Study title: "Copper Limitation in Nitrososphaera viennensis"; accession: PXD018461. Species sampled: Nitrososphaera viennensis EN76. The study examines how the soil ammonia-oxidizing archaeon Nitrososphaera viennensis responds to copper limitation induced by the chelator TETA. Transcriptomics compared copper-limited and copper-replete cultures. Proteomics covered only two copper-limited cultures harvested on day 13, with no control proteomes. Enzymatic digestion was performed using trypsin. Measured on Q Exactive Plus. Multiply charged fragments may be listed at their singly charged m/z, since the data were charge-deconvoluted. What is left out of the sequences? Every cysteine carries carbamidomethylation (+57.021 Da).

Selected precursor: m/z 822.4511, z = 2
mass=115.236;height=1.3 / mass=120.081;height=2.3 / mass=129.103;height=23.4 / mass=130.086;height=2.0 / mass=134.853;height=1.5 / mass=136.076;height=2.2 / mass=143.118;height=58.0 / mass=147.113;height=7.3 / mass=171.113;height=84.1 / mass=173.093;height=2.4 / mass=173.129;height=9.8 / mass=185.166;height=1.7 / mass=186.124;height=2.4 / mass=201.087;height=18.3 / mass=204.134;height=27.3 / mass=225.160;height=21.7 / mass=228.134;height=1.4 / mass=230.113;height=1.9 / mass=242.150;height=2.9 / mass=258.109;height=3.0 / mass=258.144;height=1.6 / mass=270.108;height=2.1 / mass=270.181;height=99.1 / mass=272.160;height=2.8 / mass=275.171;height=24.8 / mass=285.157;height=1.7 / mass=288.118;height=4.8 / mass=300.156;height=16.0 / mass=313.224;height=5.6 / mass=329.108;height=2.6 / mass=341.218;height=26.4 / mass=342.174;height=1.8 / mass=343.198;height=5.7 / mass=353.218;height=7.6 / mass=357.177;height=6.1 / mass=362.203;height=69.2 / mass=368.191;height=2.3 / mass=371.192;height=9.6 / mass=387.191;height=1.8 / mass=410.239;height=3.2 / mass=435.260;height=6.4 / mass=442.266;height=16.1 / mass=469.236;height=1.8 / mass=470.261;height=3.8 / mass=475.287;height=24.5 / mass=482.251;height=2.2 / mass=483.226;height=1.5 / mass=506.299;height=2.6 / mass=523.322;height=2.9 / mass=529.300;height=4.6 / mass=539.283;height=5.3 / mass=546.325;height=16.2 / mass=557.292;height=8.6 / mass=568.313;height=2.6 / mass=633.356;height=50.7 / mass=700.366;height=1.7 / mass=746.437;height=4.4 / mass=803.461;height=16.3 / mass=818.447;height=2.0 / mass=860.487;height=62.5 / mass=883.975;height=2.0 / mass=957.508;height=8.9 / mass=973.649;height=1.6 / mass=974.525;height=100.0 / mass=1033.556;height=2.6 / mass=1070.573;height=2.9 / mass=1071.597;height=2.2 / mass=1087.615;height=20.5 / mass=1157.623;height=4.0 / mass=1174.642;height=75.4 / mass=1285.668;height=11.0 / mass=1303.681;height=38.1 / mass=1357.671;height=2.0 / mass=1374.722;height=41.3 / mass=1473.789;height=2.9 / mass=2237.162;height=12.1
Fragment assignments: 147.113 is y1 +K, 204.134 is y2 +G, 275.171 is y3 +A, 362.203 is y4 +S, 475.287 is y5 +L, 546.325 is y6 +A, 633.356 is y7 +S, 746.437 is y8 +I, 803.461 is y9 +G, 860.487 is y10 +G, 974.525 is y11 +N, 1087.615 is y12 +L, 1174.642 is y13 +S, 1303.681 is y14 +E, 1374.722 is y15 +A, 1473.789 is y16 +V, 171.113 is b2 +GI, 270.181 is b3 +V, 341.218 is b4 +A, 470.261 is b5 +E, 557.292 is b6 +S, 129.103 is y1-H2O, 130.086 is y1-NH3, 186.124 is y2-H2O, 258.144 is y3-NH3, 529.300 is y6-NH3, 957.508 is y11-NH3, 1157.623 is y13-NH3, 1285.668 is y14-H2O, 539.283 is b6-H2O, 143.118 is a2, 313.224 is a4, 442.266 is a5, 173.093 is internal AE-CO, 201.087 is internal AE, 228.134 is internal LN, 270.108 is internal AES-H2O, 272.160 is internal ISA, 285.157 is internal LNG, 288.118 is internal AES, 300.156 is internal VAE, 342.174 is internal LNGG, 343.198 is internal ALSA
Sequence: GIVAESLNGGISALSAGK
Certainty: high, 99%
Mods: none
Calculated mass: 1642.8890 Da
Share of listed intensity explained: 88%
Backbone bonds with an ion: 16 of 17
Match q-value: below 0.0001
Protein match: Putative cysteine synthase (cysM1, A0A060HR66)
Taxon: Nitrososphaera viennensis
Neutral mass: 1642.888 Da
Residues whose order the peaks leave open: G1-I2